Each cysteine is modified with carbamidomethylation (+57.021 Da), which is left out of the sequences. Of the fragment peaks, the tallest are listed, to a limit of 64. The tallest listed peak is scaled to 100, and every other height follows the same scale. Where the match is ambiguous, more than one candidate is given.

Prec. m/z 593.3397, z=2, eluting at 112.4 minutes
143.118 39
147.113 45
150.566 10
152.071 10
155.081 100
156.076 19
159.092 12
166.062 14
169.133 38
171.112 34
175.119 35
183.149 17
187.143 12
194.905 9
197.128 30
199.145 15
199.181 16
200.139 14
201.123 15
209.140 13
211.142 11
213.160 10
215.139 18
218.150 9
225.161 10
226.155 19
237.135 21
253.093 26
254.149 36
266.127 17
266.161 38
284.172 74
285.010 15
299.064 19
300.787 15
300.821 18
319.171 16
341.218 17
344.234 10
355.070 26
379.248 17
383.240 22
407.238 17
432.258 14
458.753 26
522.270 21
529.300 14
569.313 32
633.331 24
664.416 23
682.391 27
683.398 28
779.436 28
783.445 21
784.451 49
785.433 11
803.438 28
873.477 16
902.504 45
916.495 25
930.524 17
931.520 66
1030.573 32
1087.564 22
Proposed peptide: GLVHDAPIVHK
Match probability: 99%
Calculated monoisotopic mass: 1184.6666 Da; Error: -1.5 ppm; Explained intensity: 32%; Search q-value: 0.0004; Source protein: Alpha-aminoadipic semialdehyde dehydrogenase (Aldh7a1, Q64057); Taxon: Rattus norvegicus; Measured neutral mass: 1184.665 Da; Peptide ends: one end was not made by the enzyme; Residues whose order the peaks leave open: G1-L2, A6-I8
Identified fragments:
143.118 39 a2
147.113 45 y1
150.566 10 unassigned
152.071 10 unassigned
155.081 100 unassigned
156.076 19 unassigned
159.092 12 unassigned
166.062 14 unassigned
169.133 38 unassigned
171.112 34 b2
175.119 35 unassigned
183.149 17 unassigned
187.143 12 unassigned
194.905 9 unassigned
197.128 30 unassigned
199.145 15 unassigned
199.181 16 unassigned
200.139 14 unassigned
201.123 15 unassigned
209.140 13 unassigned
211.142 11 unassigned
213.160 10 unassigned
215.139 18 unassigned
218.150 9 unassigned
225.161 10 unassigned
226.155 19 unassigned
237.135 21 unassigned
253.093 26 unassigned
254.149 36 unassigned
266.127 17 unassigned
266.161 38 y2-H2O
284.172 74 y2
285.010 15 unassigned
299.064 19 unassigned
300.787 15 unassigned
300.821 18 unassigned
319.171 16 unassigned
341.218 17 unassigned
344.234 10 unassigned
355.070 26 unassigned
379.248 17 a4
383.240 22 y3
407.238 17 b4
432.258 14 unassigned
458.753 26 y8^2+
522.270 21 b5
529.300 14 unassigned
569.313 32 unassigned
633.331 24 unassigned
664.416 23 y6
682.391 27 unassigned
683.398 28 unassigned
779.436 28 y7
783.445 21 unassigned
784.451 49 unassigned
785.433 11 b8-H2O
803.438 28 b8
873.477 16 unassigned
902.504 45 b9
916.495 25 y8
930.524 17 unassigned
931.520 66 unassigned
1030.573 32 unassigned
1087.564 22 unassigned

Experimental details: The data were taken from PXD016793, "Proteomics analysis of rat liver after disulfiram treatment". Taxonomy: Rattus norvegicus. Experimental condition: strain: Sprague-Dawley; material: liver; treatment: none (standard diet alone); dose: 0 mg/kg body weight; medium: standard diet; time: 12 weeks. Proteins were digested with trypsin. Spectra from Q Exactive, fragmentation method HCD.